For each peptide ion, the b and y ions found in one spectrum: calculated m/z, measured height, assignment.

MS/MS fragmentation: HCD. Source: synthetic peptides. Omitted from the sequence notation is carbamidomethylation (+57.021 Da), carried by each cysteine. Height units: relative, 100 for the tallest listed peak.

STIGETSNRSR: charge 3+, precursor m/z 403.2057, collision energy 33
#1 {720.375, 3} (y6)
#2 {560.789, 5} (y10^2)
#3 {510.265, 60} (y9^2)
#4 {453.723, 100} (y8^2)
#5 {425.212, 8} (y7^2)
#6 {360.691, 19} (y6^2)
#7 {310.167, 4} (y5^2)
#8 {262.151, 4} (y2)
#9 {189.087, 11} (b2)
#10 {175.119, 33} (y1)

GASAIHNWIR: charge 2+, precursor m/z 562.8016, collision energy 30
#1 {996.537, 11} (y8)
#2 {950.484, 5} (b9)
#3 {909.505, 11} (y7)
#4 {838.468, 29} (y6)
#5 {837.400, 6} (b8)
#6 {725.384, 100} (y5)
#7 {651.321, 1} (b7)
#8 {588.325, 36} (y4)
#9 {537.278, 10} (b6)
#10 {534.291, 7} (y9^2)
#11 {498.772, 38} (y8^2)
#12 {474.282, 10} (y3)
#13 {455.256, 15} (y7^2)
#14 {419.738, 18} (y6^2)
#15 {400.219, 4} (b5)
#16 {363.196, 30} (y5^2)
#17 {288.203, 7} (y2)
#18 {287.135, 31} (b4)
#19 {216.098, 13} (b3)
#20 {175.119, 14} (y1)
#21 {129.066, 6} (b2)

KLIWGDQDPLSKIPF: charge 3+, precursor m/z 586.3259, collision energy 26
#1 {1253.652, 3} (b11)
#2 {1166.620, 2} (b10)
#3 {1053.536, 3} (b9)
#4 {956.484, 51} (b8)
#5 {916.514, 3} (y8)
#6 {841.457, 7} (b7)
#7 {801.487, 28} (y7)
#8 {796.446, 1} (b14^2)
#9 {747.919, 69} (b13^2)
#10 {713.398, 7} (b6)
#11 {704.434, 9} (y6)
#12 {701.854, 2} (y12^2)
#13 {691.377, 13} (b12^2)
#14 {627.330, 3} (b11^2)
#15 {598.371, 2} (b5)
#16 {591.350, 30} (y5)
#17 {583.814, 2} (b10^2)
#18 {541.350, 14} (b4)
#19 {527.272, 19} (b9^2)
#20 {522.790, 1} (y9^2)
#21 {504.318, 4} (y4)
#22 {478.745, 15} (b8^2)
#23 {458.761, 8} (y8^2)
#24 {421.232, 2} (b7^2)
#25 {401.247, 100} (y7^2)
#26 {376.223, 3} (y3)
#27 {355.270, 26} (b3)
#28 {263.139, 91} (y2)
#29 {242.186, 5} (b2)
#30 {166.086, 2} (y1)

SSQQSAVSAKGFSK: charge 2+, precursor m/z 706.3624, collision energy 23
#1 {1265.612, 10} (b13)
#2 {1178.580, 25} (b12)
#3 {1109.595, 53} (y11)
#4 {981.536, 100} (y10)
#5 {894.504, 54} (y9)
#6 {823.467, 52} (y8)
#7 {724.399, 84} (y7)
#8 {688.326, 35} (b7)
#9 {662.846, 17} (y13^2)
#10 {637.367, 17} (y6)
#11 {619.330, 59} (y12^2)
#12 {589.258, 14} (b6)
#13 {566.330, 15} (y5)
#14 {555.301, 17} (y11^2)
#15 {518.221, 16} (b5)
#16 {438.235, 48} (y4)
#17 {431.188, 32} (b4)
#18 {234.145, 20} (y2)
#19 {147.113, 10} (y1)

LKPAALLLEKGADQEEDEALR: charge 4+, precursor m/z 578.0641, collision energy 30
#1 {861.395, 19} (y7)
#2 {858.426, 9} (y15^2)
#3 {801.884, 21} (y14^2)
#4 {745.342, 14} (y13^2)
#5 {732.352, 87} (y6)
#6 {724.927, 20} (b14^2)
#7 {707.481, 26} (b7)
#8 {690.023, 8} (y19^3)
#9 {660.898, 15} (b13^2)
#10 {603.310, 100} (y5)
#11 {594.397, 38} (b6)
#12 {572.620, 15} (y15^3)
#13 {488.283, 42} (y4)
#14 {481.313, 13} (b5)
#15 {359.240, 41} (y3)
#16 {354.244, 4} (b7^2)
#17 {297.702, 6} (b6^2)
#18 {288.203, 21} (y2)
#19 {242.186, 32} (b2)
#20 {175.119, 38} (y1)

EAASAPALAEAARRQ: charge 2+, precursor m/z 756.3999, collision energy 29
#1 {1240.676, 5} (y12)
#2 {1209.622, 7} (b13)
#3 {1153.644, 5} (y11)
#4 {1082.607, 40} (y10)
#5 {985.554, 3} (y9)
#6 {914.517, 4} (y8)
#7 {911.447, 4} (b10)
#8 {801.433, 7} (y7)
#9 {730.395, 6} (y6)
#10 {711.367, 3} (b8)
#11 {691.879, 100} (y14^2)
#12 {683.365, 85} (b14^2)
#13 {656.360, 19} (y13^2)
#14 {620.841, 17} (y12^2)
#15 {601.353, 26} (y5)
#16 {598.283, 3} (b7)
#17 {577.325, 22} (y11^2)
#18 {541.807, 66} (y10^2)
#19 {530.316, 2} (y4)
#20 {527.246, 3} (b6)
#21 {457.762, 3} (y8^2)
#22 {430.193, 15} (b5)
#23 {401.220, 3} (y7^2)
#24 {359.156, 18} (b4)
#25 {303.178, 12} (y2)
#26 {272.124, 17} (b3)
#27 {201.087, 20} (b2)
#28 {147.076, 9} (y1)

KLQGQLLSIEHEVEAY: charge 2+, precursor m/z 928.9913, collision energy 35
#1 {1376.753, 2} (b12)
#2 {1302.658, 2} (y11)
#3 {1247.711, 4} (b11)
#4 {1189.573, 2} (y10)
#5 {1110.652, 31} (b10)
#6 {1076.490, 4} (y9)
#7 {981.609, 9} (b9)
#8 {876.373, 4} (y7)
#9 {868.525, 10} (b8)
#10 {838.454, 10} (b15^2)
#11 {808.402, 6} (y14^2)
#12 {802.936, 26} (b14^2)
#13 {781.493, 15} (b7)
#14 {747.331, 13} (y6)
#15 {738.414, 26} (b13^2)
#16 {688.880, 100} (b12^2)
#17 {668.409, 13} (b6)
#18 {624.359, 65} (b11^2)
#19 {555.830, 1} (b10^2)
#20 {555.325, 8} (b5)
#21 {434.766, 3} (b8^2)
#22 {382.161, 2} (y3)
#23 {370.245, 23} (b3)
#24 {253.118, 15} (y2)
#25 {242.186, 17} (b2)
#26 {182.081, 23} (y1)

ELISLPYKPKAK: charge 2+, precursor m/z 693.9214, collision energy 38
#1 {1144.709, 6} (y10)
#2 {1031.625, 17} (y9)
#3 {944.593, 6} (y8)
#4 {831.509, 65} (y7)
#5 {734.456, 7} (y6)
#6 {572.858, 1} (y10^2)
#7 {571.393, 15} (y5)
#8 {516.316, 2} (y9^2)
#9 {472.800, 2} (y8^2)
#10 {443.298, 100} (y4)
#11 {416.258, 12} (y7^2)
#12 {356.218, 8} (b3)
#13 {346.245, 6} (y3)
#14 {243.134, 65} (b2)
#15 {218.150, 17} (y2)
#16 {147.113, 8} (y1)

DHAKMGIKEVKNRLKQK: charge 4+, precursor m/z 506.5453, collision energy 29
#1 {786.474, 18} (y13^2)
#2 {753.371, 6} (b7)
#3 {720.954, 11} (y12^2)
#4 {635.901, 28} (y10^2)
#5 {626.356, 46} (b16^3)
#6 {591.029, 100} (y15^3)
#7 {583.670, 18} (b15^3)
#8 {571.854, 44} (y9^2)
#9 {567.350, 15} (y14^3)
#10 {555.292, 4} (b10^2)
#11 {524.652, 10} (y13^3)
#12 {503.277, 10} (b13^3)
#13 {480.972, 5} (y12^3)
#14 {457.798, 3} (y7^2)
#15 {452.225, 3} (b4)
#16 {441.237, 12} (b8^2)
#17 {424.270, 11} (y10^3)
#18 {377.189, 8} (b7^2)
#19 {324.130, 16} (b3)
#20 {275.171, 9} (y2)
#21 {253.093, 75} (b2)
#22 {147.113, 41} (y1)